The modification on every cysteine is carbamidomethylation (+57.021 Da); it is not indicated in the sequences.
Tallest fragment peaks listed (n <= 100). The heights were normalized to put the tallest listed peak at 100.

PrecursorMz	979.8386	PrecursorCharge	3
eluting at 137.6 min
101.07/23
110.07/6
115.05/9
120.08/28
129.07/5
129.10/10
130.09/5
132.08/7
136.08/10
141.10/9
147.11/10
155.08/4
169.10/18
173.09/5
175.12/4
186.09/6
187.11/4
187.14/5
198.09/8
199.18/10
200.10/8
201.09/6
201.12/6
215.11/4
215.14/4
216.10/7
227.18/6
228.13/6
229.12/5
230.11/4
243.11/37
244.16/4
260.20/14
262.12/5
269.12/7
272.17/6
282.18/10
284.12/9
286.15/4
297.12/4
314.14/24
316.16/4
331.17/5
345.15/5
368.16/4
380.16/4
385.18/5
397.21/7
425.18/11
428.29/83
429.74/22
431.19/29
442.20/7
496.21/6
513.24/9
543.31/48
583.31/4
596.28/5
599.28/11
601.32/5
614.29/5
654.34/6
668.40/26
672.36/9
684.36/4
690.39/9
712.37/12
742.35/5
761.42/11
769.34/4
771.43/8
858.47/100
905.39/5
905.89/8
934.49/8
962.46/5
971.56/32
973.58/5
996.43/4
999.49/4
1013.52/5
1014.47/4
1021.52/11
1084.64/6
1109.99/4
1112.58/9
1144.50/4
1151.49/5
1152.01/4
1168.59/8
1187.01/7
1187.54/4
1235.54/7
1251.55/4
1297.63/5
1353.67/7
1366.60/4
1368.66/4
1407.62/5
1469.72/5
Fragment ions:
| m/z | ion |
|---|---|
| 543.31 | y5 |
| 120.08 | F immonium |
| 260.20 | y2 |
| 1021.52 | y9 |
| 199.18 | a2 |
| 129.10 | y1-H2O |
| 147.11 | y1 |
| 136.08 | Y immonium |
| 672.36 | y6 |
| 284.12 | EPG internal |
| 1112.58 | b11 |
| 1168.59 | y10 |
| 934.49 | y8 |
| 771.43 | y7 |
| 397.21 | PGEL internal |
| 227.18 | b2 |
| 654.34 | y6-H2O |
| 1013.52 | b10 |
| 601.32 | b6 |
| 130.09 | y1-NH3 |
| 1469.72 | y13 |
| 1297.63 | y11 |
| 1368.66 | y12 |
| 583.31 | b6-H2O |
Likeliest peptide: LISGTEPDSLVLGSVTAEFSYVEPGELK
Probability: 99%
Alternatives: none
Molecular formula: C132H209N29O46
Calculated mass: 2936.4907 Da
Mass error: +1.1 ppm
Share of listed intensity explained: 24%
Bonds covered: 15 of 27
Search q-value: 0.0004
Protein: C2 domain-containing protein 2 (C2cd2, E9Q3C1)
Residues: 359-386
Observed mass: 2936.494 Da
Probable co-eluting peptide: GGQAQATQGYLEDEHAGAHAEEAFFNTILPAFDPALK (4+, m/z 979.47): b2 115.05, b3 243.11, b4 314.14, y4 428.29, b5 442.20, b6 513.24, b7 614.29, y6 690.39, b8 742.35, y7 761.42, y8 858.47, y9 971.56, y10 1084.64

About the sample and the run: In terms of species, the sample is from Mus musculus. The sample: genotype: wild type; material: skeletal muscle; extract: integral membrane fraction (carbonate-extracted); time: adult. Digest: trypsin.